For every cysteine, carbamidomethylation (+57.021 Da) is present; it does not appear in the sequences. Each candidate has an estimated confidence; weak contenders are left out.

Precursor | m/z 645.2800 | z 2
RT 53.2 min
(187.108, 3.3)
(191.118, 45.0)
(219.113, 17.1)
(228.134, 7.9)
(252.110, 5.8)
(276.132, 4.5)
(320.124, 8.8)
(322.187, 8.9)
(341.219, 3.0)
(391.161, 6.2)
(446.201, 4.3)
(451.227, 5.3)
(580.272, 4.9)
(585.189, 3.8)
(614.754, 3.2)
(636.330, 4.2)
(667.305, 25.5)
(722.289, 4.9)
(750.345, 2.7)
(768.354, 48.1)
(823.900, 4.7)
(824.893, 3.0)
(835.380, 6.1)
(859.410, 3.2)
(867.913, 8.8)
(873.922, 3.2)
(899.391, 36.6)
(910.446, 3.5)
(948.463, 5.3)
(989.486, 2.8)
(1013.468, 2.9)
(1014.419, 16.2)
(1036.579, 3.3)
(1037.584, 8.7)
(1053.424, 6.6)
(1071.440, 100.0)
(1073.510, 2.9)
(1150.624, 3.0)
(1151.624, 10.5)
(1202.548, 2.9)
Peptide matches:
1. AFGDMTSEEFR [99%]
Modified residues: none
Monoisotopic mass: 1288.5394 Da
Explained intensity: 74%
Backbone bonds with an ion: 8 of 10
Source protein: Procathepsin L (CTSL, P07711)
Residues: 79-89
Organism: Homo sapiens
Neutral mass: 1288.545 Da
Order not shown by the fragments: A1-F2, F10-R11
Fragment ions: 191.118 is a2, 219.113 is b2, 276.132 is b3, 320.124 is internal FGD, 322.187 is y2, 391.161 is b4, 451.227 is y3, 580.272 is y4, 667.305 is y5, 750.345 is y6-18, 768.354 is y6, 899.391 is y7, 1014.419 is y8, 1053.424 is y9-18, 1071.440 is y9

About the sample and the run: Sample species: Homo sapiens. Sample conditions: material: exosomes (extracellular vesicles) from AML blasts; clinical group: acute myeloid leukemia; method: LC-MS/MS, Q Exactive. Precursor fragmentation: HCD.